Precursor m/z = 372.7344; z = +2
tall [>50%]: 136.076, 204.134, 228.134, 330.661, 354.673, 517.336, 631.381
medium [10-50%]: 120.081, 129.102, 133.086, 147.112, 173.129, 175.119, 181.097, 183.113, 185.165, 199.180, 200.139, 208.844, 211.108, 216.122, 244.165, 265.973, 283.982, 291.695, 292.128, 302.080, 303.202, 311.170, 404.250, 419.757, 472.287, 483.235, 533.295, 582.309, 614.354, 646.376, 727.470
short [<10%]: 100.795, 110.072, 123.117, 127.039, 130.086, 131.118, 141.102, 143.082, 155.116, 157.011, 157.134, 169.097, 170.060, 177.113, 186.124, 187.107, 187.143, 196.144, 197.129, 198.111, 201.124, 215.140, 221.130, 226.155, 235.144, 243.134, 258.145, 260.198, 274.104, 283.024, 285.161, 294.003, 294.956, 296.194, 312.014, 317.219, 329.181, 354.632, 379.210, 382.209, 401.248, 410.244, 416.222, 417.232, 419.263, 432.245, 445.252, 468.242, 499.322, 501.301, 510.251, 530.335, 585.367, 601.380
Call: INLTVGK
Confidence: 0.99
Could also be: none found
Monoisotopic mass: 743.4541 Da; Matched intensity: 35%; Bond coverage: 6 of 6; Order taken from the database: none
Ion assignments: 147.112 [y1], 204.134 [y2], 303.202 [y3], 404.250 [y4], 517.336 [y5], 631.381 [y6], 228.134 [b2], 129.102 [y1-H2O], 130.086 [y1-NH3], 186.124 [y2-H2O], 187.107 [y2-NH3], 499.322 [y5-H2O], 614.354 [y6-NH3], 211.108 [b2-NH3], 200.139 [a2], 258.145 [internal TVG], 311.170 [internal NLT-H2O], 329.181 [internal NLT]

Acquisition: Label-free proteomics of water kefir lactic acid bacteria (Lactobacillus nagelii and Lactobacillus hordei) grown alone or in co-culture with Saccharomyces cerevisiae, to predict metabolic exchange between bacteria and yeast. Cultures were grown in water kefir medium for 10 h in triplicate; this dataset holds a single-culture L. hordei run. Sample conditions: organism: Liquorilactobacillus hordei; strain: TMW 1.1822; material: whole culture cells; treatment: none (single culture); time: 10 hour; medium: water kefir medium. The digestion used trypsin. The mass spectrometer used was Q Exactive HF, with HCD as the fragmentation method.